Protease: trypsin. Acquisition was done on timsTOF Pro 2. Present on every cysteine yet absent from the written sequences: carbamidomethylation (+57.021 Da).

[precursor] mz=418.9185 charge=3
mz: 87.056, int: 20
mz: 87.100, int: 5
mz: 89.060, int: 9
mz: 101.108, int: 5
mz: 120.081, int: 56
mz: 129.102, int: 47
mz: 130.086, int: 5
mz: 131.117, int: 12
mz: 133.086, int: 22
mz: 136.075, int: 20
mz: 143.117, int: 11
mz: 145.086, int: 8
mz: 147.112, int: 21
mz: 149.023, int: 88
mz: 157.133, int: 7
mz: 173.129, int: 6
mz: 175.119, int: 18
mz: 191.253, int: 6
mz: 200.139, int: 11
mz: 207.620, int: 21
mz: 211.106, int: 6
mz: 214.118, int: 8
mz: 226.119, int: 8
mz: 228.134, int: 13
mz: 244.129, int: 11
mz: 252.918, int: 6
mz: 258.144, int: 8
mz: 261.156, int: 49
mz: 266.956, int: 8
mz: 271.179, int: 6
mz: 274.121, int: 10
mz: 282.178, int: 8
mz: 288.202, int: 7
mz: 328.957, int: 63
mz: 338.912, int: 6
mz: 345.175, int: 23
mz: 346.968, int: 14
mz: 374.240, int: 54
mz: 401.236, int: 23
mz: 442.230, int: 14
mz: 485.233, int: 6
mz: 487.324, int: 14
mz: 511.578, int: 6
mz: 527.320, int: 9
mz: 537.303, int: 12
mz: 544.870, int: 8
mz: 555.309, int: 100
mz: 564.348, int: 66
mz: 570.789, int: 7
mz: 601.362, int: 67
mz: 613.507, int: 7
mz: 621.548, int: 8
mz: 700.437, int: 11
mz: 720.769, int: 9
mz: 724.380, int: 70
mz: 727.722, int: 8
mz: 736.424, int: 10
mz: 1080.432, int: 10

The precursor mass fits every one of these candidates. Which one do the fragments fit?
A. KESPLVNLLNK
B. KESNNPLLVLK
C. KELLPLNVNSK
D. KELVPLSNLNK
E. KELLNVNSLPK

Answer: A
Count of matched b and y ions: 10 for A, 3 for B, 2 for C, 4 for D and 2 for E.

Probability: 99%
Identified fragments:
mz,ion
87.056,N immonium
101.108,a1+
129.102,y1-H2O+
130.086,y1-NH3+
147.112,y1+
244.129,y2-NH3+
258.144,b2+
261.156,y2+
345.175,b3+
374.240,y3+
442.230,b4+
487.324,y4+
527.320,a5+
537.303,b5-H2O+
555.309,b5+
601.362,y5+
700.437,y6+